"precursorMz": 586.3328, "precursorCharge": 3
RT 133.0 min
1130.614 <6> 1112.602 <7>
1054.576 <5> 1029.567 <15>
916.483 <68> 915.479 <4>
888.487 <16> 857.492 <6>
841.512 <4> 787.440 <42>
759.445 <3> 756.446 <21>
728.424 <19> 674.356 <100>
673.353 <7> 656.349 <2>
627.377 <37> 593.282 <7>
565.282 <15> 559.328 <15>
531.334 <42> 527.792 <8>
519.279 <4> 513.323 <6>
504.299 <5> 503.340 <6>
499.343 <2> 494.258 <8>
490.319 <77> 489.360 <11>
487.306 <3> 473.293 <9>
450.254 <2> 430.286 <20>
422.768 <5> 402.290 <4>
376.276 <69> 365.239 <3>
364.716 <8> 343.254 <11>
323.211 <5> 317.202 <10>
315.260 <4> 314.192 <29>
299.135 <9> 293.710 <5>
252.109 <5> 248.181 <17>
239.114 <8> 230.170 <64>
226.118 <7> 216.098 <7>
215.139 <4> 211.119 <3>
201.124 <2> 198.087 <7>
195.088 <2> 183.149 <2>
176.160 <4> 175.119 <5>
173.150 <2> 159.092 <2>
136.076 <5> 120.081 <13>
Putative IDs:
1) [TMT6plex]-SLEDLQ[Deamidated]LTHNK[TMT6plex] (confident, 99%)
Modified residues: a TMT 6/10/11-plex tag on the N-terminus, deamidation on Q6 and a TMT 6/10/11-plex tag on K11; Chemical formula: C71[13C]8H131N17[15N]2O25; Theoretical neutral mass: 1755.9773 Da; Share of listed intensity explained: 74%; Bonds covered: 10 of 10; From protein: Lumican (LUM, P51884); Protein positions: 138-148; Species: Homo sapiens; Precursor neutral mass: 1755.977 Da
Fragment annotation: 211.119 is int. TH-CO; 215.139 is int. LT; 230.170 is tag ion; 239.114 is int. TH; 252.109 is int. HN; 314.192 is y3²⁺; 317.202 is b1; 364.716 is y4²⁺; 376.276 is y1; 402.290 is a2; 430.286 is b2; 473.293 is y2-NH3; 490.319 is y2; 531.334 is a3; 559.328 is b3; 627.377 is y3; 656.349 is b4-H2O; 674.356 is b4; 728.424 is y4; 759.445 is a5; 787.440 is b5; 841.512 is y5; 888.487 is a6; 916.483 is b6; 1029.567 is b7; 1112.602 is b8-H2O; 1130.614 is b8

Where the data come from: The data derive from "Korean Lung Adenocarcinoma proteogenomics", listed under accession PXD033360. Species sampled: Homo sapiens. Conditions of this sample: material: lung tissue; clinical group: never-smoker lung adenocarcinoma without EGFR or ALK alteration; extract: tryptic peptides, high-pH reversed-phase fraction, global proteome; fraction: 12. Protein cleavage by trypsin. Fragmentation: HCD; instrument: Q Exactive.